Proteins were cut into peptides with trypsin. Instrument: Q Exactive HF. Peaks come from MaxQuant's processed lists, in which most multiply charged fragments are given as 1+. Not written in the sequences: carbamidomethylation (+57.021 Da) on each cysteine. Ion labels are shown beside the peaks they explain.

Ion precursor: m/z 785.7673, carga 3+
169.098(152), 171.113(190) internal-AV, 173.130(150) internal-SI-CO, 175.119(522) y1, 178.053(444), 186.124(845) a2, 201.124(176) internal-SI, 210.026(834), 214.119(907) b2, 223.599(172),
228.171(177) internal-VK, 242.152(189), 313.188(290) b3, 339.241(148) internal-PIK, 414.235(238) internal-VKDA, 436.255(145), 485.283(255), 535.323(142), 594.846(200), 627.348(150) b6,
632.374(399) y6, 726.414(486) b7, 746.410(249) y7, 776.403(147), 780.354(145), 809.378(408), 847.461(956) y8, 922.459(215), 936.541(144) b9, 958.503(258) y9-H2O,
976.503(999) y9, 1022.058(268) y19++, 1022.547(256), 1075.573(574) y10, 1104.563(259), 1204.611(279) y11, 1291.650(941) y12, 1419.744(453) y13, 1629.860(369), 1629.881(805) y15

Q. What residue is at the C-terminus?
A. It is arginine (R).

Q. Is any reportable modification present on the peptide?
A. No modification to report.

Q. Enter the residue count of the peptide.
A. The peptide is 22 residues long.

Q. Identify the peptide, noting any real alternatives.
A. NVVKDAVPIKSEVETNGTSIVR
Probability correct: 0.99